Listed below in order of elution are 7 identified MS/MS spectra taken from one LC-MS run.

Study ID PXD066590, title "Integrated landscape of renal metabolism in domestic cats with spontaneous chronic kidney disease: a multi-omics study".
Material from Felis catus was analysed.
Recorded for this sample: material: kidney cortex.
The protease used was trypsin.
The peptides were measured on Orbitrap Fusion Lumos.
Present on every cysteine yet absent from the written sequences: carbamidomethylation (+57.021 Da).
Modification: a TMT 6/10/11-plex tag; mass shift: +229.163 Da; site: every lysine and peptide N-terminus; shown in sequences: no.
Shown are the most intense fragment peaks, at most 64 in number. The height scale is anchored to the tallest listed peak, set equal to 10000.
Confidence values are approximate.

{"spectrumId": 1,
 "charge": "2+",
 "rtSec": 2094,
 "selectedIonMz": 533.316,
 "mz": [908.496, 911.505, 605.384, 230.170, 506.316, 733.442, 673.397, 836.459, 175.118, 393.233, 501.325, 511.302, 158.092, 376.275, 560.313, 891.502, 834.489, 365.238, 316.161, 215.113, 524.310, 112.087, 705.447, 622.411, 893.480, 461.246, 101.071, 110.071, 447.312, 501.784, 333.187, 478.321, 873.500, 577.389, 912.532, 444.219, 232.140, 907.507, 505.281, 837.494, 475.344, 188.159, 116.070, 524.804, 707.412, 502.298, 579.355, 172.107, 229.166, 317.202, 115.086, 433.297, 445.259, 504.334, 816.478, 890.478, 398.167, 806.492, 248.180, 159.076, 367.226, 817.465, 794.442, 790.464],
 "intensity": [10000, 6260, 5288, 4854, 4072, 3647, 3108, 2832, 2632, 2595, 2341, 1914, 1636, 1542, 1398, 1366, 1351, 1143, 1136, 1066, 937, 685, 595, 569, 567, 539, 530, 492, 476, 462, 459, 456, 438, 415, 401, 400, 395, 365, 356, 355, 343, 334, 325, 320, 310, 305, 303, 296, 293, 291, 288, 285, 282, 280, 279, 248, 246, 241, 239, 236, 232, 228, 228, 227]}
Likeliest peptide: YLVQTGR
Reliability: 0.99
Peaks accounted for:
mz,ion
101.071,imm Q
112.087,imm R-NH3
158.092,y1-NH3
159.076,int TG
175.118,y1
215.113,y2-NH3
230.170,tag ion
232.140,y2
316.161,y3-NH3
333.187,y3
365.238,a1
393.233,b1
444.219,y4-NH3
461.246,y4
478.321,a2
506.316,b2
524.310,precursor-H2O++
524.804,precursor-NH3++
560.313,y5
577.389,a3
605.384,b3
673.397,y6
705.447,a4
733.442,b4
806.492,a5
816.478,b5-H2O
817.465,b5-NH3
834.489,b5
873.500,b6-H2O

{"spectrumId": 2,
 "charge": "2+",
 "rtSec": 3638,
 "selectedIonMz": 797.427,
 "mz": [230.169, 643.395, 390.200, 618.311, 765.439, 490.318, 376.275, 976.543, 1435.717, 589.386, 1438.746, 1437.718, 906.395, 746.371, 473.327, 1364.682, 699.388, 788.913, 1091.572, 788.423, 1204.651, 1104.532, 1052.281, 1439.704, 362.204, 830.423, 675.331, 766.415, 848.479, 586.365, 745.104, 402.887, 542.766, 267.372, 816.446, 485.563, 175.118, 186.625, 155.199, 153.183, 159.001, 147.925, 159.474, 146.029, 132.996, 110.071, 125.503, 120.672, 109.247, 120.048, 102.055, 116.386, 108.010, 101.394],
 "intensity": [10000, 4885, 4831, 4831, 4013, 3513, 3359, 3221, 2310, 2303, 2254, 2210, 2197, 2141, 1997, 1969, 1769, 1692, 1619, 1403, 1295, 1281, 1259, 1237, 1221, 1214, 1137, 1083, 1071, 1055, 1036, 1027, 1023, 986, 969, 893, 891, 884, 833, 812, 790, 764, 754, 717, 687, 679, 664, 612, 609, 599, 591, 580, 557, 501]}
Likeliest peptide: CLDGACVVNK
Reliability: 0.99
Peaks accounted for:
mz,ion
230.169,tag ion
362.204,a1
376.275,y1
390.200,b1
490.318,y2
589.386,y3
618.311,b3
675.331,b4
746.371,b5
788.423,precursor-H2O++
788.913,precursor-NH3++
848.479,y5
906.395,b6
976.543,y7
1091.572,y8
1104.532,b8
1204.651,y9

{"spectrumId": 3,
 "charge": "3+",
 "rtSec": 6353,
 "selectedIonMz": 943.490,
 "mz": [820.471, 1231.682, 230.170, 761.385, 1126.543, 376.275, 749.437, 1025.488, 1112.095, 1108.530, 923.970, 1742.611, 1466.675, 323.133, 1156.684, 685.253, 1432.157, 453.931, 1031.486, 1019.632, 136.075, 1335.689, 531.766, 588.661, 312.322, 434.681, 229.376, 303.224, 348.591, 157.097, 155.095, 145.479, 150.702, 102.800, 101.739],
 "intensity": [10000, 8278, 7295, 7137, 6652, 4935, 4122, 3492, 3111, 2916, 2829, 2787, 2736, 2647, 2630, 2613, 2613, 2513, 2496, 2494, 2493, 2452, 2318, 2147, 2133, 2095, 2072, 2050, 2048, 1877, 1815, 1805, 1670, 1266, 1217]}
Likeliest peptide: ESVTDYTTPSSSLPNTVATNSAK
Reliability: 0.90
Peaks accounted for:
mz,ion
136.075,imm Y
230.170,tag ion
376.275,y1
749.437,y5
761.385,b5
820.471,y6
1025.488,b7
1108.530,b8-H2O
1126.543,b8
1231.682,y10
1466.675,b12-H2O

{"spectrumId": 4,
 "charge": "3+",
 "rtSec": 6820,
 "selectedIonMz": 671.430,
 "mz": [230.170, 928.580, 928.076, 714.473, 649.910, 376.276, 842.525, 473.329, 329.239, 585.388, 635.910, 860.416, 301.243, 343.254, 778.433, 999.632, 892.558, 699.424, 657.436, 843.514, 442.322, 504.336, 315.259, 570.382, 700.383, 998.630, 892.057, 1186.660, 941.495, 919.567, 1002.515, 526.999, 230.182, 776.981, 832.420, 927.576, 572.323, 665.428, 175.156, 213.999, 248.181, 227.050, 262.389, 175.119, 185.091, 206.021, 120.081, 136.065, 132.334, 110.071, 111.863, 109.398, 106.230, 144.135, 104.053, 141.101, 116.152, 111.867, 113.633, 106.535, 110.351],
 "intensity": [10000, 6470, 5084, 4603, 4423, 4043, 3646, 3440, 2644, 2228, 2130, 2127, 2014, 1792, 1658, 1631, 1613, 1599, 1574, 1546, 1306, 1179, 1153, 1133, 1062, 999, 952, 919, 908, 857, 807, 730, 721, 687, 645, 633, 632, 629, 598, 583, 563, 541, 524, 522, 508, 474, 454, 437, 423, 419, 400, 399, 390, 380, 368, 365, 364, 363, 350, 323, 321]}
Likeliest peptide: VLQELKEPLQK
Reliability: 0.99
Peaks accounted for:
mz,ion
230.170,tag ion
301.243,a1
329.239,b1
376.276,y1
442.322,b2
504.336,y2
570.382,b3
585.388,b6++
649.910,b7++
657.436,y7++
665.428,precursor-H2O+++
699.424,b4
714.473,y4
776.981,y9-H2O++
842.525,y10++
843.514,y5

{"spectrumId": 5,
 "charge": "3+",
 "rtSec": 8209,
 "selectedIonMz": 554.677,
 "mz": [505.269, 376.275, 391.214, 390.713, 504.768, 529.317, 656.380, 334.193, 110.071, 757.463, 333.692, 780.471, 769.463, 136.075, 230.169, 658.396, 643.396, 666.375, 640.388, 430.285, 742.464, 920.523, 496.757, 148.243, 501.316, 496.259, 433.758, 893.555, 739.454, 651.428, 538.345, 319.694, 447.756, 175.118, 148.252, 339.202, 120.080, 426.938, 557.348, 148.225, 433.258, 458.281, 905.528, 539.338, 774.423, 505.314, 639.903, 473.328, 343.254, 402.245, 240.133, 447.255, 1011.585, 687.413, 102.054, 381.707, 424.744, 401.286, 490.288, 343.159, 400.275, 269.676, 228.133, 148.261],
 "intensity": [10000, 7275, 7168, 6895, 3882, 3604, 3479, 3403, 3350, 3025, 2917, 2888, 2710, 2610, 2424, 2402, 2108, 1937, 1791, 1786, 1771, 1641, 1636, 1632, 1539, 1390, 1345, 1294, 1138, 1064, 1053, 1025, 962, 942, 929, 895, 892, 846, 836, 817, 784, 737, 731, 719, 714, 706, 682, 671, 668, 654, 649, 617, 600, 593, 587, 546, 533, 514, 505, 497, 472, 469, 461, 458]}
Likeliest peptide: TVPELIELHLLR
Reliability: 0.99
Peaks accounted for:
mz,ion
102.054,imm E
110.071,imm H
175.118,y1
230.169,tag ion
269.676,y4++
401.286,y3
430.285,b2
538.345,y4
651.428,y5
656.380,b4
769.463,b5
780.471,y6
893.555,y7
1011.585,b7

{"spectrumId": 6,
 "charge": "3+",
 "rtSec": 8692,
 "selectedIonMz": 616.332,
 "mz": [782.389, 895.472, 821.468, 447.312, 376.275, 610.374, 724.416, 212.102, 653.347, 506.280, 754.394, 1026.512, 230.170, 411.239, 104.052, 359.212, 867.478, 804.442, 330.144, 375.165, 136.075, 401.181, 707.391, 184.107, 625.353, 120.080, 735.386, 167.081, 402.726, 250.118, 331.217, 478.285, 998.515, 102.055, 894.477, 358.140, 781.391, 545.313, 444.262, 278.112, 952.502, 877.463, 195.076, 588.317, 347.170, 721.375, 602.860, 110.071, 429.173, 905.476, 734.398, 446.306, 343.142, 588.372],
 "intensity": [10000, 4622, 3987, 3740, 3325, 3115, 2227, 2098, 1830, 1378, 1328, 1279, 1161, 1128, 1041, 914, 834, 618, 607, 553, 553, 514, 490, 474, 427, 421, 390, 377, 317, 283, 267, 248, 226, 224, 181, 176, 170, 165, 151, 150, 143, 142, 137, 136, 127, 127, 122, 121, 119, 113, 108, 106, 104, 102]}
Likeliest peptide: EFFEIMPNYAK
Reliability: 0.99
Peaks accounted for:
mz,ion
102.055,imm E
104.052,imm M
120.080,imm F
136.075,imm Y
184.107,int PN-CO
212.102,int PN
230.170,tag ion
250.118,int NY-CO
278.112,int NY
331.217,a1
343.142,int MPN
359.212,b1
375.165,int PNY
376.275,y1
402.726,y5-NH3++
411.239,y5++
447.312,y2
478.285,a2
506.280,b2
610.374,y3
625.353,a3
653.347,b3
707.391,y4-NH3
724.416,y4
754.394,a4
782.389,b4
804.442,y5-NH3
821.468,y5
867.478,a5
877.463,b5-H2O
895.472,b5
952.502,y6
998.515,a6
1026.512,b6

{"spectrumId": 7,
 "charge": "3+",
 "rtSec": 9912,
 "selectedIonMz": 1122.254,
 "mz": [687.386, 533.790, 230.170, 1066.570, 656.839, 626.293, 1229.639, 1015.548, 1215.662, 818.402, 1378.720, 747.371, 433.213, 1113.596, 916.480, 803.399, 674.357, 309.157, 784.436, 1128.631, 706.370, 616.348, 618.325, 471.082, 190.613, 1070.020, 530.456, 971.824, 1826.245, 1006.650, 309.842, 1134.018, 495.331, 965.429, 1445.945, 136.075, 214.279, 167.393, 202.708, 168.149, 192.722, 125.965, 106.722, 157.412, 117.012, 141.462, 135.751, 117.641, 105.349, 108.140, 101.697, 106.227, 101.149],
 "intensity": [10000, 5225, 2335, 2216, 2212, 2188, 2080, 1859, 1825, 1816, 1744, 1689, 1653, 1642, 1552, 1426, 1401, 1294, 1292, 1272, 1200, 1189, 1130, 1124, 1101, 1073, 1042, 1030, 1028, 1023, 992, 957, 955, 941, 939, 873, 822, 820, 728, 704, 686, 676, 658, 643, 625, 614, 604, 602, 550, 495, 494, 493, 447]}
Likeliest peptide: VGETAPPNAYTVTDLVEYSIVIEQLSNGR
Reliability: 0.90
Peaks accounted for:
mz,ion
136.075,imm Y
230.170,tag ion
309.157,int PPN
433.213,y4
616.348,b4
674.357,y6
687.386,b5
784.436,b6
803.399,y7
916.480,y8
1015.548,y9
1066.570,b9
1128.631,y10
1215.662,y11
1229.639,b10
1378.720,y12